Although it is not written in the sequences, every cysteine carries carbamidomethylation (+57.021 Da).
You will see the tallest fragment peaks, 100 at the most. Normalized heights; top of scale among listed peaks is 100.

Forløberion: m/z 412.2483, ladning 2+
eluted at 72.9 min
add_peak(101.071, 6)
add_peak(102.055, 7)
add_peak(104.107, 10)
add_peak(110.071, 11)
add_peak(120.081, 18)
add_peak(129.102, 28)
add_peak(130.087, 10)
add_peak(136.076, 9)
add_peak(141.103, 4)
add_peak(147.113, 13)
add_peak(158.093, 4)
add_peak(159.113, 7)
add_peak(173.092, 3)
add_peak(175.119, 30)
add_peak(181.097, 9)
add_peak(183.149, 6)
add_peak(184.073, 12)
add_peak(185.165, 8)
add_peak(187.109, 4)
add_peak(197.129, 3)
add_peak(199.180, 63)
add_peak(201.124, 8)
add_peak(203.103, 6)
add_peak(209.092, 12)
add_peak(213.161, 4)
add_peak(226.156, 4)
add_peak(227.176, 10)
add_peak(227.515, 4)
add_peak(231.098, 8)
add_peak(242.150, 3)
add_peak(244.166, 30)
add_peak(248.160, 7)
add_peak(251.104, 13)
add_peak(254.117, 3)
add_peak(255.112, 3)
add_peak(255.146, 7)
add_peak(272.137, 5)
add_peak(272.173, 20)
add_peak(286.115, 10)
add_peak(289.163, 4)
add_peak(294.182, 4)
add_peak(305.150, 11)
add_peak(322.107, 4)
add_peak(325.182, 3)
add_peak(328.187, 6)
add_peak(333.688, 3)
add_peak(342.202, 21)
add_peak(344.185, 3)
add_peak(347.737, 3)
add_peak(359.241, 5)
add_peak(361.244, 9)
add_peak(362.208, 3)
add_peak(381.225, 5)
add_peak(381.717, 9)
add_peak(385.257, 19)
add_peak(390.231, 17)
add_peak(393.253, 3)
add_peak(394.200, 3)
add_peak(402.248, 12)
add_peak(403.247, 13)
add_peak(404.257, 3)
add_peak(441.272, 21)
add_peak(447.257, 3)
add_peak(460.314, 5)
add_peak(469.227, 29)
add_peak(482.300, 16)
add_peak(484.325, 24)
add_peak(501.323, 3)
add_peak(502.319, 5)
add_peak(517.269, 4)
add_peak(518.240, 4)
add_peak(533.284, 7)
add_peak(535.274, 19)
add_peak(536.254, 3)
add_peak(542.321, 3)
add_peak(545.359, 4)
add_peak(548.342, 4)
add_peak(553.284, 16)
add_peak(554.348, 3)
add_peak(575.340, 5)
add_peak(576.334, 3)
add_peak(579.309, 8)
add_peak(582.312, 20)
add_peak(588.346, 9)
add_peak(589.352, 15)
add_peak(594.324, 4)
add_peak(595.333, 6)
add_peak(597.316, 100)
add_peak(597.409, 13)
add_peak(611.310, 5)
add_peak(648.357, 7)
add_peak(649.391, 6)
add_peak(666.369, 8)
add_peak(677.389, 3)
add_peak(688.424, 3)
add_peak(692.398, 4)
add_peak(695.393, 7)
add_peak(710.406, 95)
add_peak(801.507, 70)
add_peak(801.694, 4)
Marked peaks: 129.10 [y1-18], 130.09 [y1-17], 147.11 [y1], 199.18 [a2], 227.18 [b2], 248.16 [y2], 361.24 [y3], 403.25 [p-18^2], 460.31 [y4], 548.34 [a5], 576.33 [b5], 579.31 [y5-18], 597.32 [y5], 649.39 [a6], 677.39 [b6], 692.40 [y6-18], 710.41 [y6]
Match: LIDVITK with a sodium ion in place of a proton (+21.982 Da) (unlocalised), probability 90%
Precursor neutral mass: 822.482 Da

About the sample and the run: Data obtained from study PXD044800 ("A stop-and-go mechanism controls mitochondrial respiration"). Material from Saccharomyces cerevisiae was analysed. The study asks how assembly of respiratory complex IV and ATP synthase (complex V) is coordinated in yeast mitochondria, identifying the protein Mra1 as a brake on complex IV assembly. Mitochondria from wild-type and knockout yeast were analysed by complexome profiling (blue-native gel slices) and by differential label-free proteomics of triplicate mitochondrial preparations. Recorded for this sample: material: mitochondria. Proteolytic enzyme: trypsin. Instrument = Orbitrap Exploris 480.